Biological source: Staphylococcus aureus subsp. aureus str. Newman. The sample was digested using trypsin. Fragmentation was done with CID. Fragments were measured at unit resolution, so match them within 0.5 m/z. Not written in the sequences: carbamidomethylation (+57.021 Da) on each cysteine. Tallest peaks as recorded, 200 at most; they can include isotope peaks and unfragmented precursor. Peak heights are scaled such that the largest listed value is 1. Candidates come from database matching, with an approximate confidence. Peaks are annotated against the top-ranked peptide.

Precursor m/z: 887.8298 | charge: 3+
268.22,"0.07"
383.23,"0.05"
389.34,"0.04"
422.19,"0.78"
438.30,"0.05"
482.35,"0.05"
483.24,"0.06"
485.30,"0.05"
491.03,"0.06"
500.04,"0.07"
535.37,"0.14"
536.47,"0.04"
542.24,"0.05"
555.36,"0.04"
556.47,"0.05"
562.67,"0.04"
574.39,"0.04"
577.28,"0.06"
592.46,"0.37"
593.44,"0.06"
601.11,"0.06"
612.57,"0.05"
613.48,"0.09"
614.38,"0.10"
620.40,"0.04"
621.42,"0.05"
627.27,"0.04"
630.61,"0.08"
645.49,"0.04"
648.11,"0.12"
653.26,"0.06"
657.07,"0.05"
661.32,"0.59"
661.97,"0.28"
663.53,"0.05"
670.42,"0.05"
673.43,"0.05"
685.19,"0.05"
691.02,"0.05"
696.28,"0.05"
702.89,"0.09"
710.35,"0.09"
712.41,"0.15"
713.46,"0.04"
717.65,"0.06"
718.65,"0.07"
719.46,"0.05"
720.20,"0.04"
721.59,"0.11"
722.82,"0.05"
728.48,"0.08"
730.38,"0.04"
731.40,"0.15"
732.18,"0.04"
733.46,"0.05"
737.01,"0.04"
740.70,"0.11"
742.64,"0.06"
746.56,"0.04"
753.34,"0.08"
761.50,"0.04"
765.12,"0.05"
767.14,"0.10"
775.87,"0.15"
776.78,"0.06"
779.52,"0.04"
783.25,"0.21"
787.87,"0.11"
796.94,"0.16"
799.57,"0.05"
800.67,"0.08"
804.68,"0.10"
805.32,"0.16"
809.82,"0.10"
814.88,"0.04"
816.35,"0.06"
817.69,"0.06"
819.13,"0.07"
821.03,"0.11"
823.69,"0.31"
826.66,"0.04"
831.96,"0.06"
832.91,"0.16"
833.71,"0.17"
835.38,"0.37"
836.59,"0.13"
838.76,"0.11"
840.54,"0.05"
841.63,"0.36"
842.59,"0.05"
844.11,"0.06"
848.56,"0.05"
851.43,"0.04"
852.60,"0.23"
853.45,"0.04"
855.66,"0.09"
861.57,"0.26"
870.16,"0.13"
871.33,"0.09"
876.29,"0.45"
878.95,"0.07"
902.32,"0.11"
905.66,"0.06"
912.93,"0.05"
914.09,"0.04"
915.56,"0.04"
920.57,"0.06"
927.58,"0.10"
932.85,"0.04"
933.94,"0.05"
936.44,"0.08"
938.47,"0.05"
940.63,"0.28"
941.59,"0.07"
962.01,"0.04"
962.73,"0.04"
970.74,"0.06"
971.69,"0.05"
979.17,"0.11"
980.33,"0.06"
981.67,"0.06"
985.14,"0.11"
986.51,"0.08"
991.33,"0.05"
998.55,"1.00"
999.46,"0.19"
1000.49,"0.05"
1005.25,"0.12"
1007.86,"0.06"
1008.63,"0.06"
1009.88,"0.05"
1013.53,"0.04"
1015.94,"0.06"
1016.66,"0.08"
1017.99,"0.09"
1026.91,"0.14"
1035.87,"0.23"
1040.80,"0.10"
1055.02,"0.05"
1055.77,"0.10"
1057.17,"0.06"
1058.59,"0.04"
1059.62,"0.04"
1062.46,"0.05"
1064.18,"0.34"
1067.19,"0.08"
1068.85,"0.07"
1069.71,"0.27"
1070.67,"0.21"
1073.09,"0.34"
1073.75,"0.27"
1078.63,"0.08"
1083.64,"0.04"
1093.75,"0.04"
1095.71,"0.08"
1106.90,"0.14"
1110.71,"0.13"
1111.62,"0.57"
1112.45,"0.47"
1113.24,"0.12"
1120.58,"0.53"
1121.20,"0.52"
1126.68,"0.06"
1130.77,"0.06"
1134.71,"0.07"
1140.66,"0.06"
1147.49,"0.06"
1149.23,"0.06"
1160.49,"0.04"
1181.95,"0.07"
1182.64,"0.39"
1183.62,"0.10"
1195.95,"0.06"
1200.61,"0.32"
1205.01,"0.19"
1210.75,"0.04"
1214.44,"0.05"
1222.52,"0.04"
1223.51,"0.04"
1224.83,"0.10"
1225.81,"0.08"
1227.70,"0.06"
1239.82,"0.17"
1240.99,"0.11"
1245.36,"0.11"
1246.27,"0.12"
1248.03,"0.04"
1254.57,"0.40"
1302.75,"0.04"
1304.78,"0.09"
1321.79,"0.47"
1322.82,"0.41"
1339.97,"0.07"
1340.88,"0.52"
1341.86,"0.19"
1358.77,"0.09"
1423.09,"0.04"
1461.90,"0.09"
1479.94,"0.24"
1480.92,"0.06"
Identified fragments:
y4	422.19
y5	535.37
y5 isotope	536.47
y6	592.46
y6 isotope	593.44
b5	613.48
y12^2+	661.32
b6-H2O or b13-H2O^2+	710.35
y13^2+	712.41
y7	721.59
b6	728.48
y14^2+	740.70
b14-H2O^2+	767.14
b14^2+	775.87
y15^2+	796.94
b15^2+	832.91
y8	835.38
b7	841.63
b7 isotope	842.59
y16^2+	861.57
b8	940.63
b8 isotope	941.59
y9	998.55
y9 isotope	999.46
b18^2+	1035.87
b19^2+	1064.18
b9	1069.71
b9 isotope	1070.67
y10	1111.62
y10 isotope	1112.45
b20^2+	1120.58
b10	1182.64
b10 isotope	1183.62
b22^2+ or y22-H2O^2+	1205.01
y11	1224.83
y11 isotope	1225.81
b11	1239.82
b11 isotope	1240.99
b23-H2O^2+	1245.36
b23^2+	1254.57
y12	1321.79
y12 isotope	1322.82
b12	1340.88
b12 isotope	1341.86
y14	1479.94
y14 isotope	1480.92
Best candidate: VK[Label:13C(6)15N(2)]DYVDIVEIGTPIIYNEGLPAVK[Label:13C(6)15N(2)] [0.99]
Modifications: a heavy SILAC label on K2 and a heavy SILAC label on K24; Chemical formula: C111[13C]12H197N23[15N]4O37; Mass error: +1.1 ppm; Share of listed intensity explained: 49%; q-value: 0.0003; Protein: 3-hexulose-6-phosphate synthase (SAV0570, Q99W39); Protein positions: 22-45; Measured neutral mass: 2660.468 Da; Residues the ladder does not order: V1-V5, P21-V23